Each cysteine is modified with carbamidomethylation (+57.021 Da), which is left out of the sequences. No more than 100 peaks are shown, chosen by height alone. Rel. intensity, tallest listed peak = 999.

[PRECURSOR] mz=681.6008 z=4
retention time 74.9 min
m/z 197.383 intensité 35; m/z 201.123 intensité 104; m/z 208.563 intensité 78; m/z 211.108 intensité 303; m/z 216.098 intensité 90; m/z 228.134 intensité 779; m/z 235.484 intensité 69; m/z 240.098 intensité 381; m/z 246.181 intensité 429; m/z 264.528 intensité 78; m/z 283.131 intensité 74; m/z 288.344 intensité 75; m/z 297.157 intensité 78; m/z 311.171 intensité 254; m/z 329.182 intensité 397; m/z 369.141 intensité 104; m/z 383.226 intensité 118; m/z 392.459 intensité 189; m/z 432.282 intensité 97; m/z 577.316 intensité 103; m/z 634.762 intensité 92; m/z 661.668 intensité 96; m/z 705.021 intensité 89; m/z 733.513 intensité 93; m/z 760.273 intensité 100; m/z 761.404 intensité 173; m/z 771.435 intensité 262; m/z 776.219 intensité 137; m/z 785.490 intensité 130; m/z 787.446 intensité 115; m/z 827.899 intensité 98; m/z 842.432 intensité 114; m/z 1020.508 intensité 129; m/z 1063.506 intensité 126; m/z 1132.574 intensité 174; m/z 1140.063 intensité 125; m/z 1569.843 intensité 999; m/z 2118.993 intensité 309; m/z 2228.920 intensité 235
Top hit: LNTVQQELDTLIHRADDEAESVVK
Chance of being right: 90%
Lower-ranked matches: n/a
Modifications: none; Theoretical neutral mass: 2722.3774 Da; Share of listed intensity explained: 36%; Backbone bonds with an ion: 6 of 23; Source protein: Paramyosin (A0A3Q0KEE5)
Peak labels:
m/z 211.108: b2-NH3
m/z 228.134: b2
m/z 246.181: y2
m/z 311.171: b3-H2O
m/z 329.182: b3
m/z 432.282: y4
m/z 761.404: y7
m/z 1020.508: y18(2+)
m/z 1140.063: y20-NH3(2+)

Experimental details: Derived from Schistosoma mansoni. Conditions of this sample: material: esophageal fragment; time: adult, 45 days after mouse infection. Proteins were proteolysed with trypsin.